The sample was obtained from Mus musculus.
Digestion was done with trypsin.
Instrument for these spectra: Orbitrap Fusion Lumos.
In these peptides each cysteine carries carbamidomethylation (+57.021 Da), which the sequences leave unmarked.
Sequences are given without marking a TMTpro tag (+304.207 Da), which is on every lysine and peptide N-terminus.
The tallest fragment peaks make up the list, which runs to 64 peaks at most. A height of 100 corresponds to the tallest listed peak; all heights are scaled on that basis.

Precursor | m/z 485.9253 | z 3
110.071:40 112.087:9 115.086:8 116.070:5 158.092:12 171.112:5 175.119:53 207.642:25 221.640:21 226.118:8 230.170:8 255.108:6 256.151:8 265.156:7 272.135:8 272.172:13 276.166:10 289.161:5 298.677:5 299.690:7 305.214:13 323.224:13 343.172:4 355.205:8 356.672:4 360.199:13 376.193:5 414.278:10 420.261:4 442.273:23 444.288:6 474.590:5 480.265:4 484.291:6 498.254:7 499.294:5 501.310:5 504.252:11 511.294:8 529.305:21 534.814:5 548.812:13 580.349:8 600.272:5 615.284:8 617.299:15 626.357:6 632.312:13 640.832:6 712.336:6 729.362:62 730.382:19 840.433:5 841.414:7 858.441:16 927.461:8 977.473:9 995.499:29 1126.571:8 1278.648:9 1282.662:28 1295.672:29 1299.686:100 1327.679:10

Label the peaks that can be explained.
- y1, 175.12
- y2, 289.16
- y3, 376.19
- y4, 504.25
- y5, 632.31
- y6, 729.36
- y8, 927.46
- b1, 442.27
- b1^2+, 221.64
- b2, 529.31
- b2^2+, 265.16
- b3, 626.36
- y1-NH3, 158.09
- y2-NH3, 272.14
- y5-NH3, 615.28
- y6-NH3, 712.34
- y6-NH3^2+, 356.67
- b2-H2O, 511.29
- b2-H2O^2+, 256.15
- a1, 414.28
- a2, 501.31
- int PQ, 226.12
- immonium H, 110.07
- immonium R-NH3, 112.09
- intact tag, 305.21

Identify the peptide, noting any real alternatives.
HSPTPQQSNR (confident)

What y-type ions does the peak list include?
y1, y2, y3, y4, y5, y6 and y8.

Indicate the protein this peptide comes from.
Serine/arginine repetitive matrix protein 1 (Srrm1, Q52KI8), residues 411 to 420.

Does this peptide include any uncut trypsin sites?
No, none.

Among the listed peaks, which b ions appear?
b1, b2 and b3.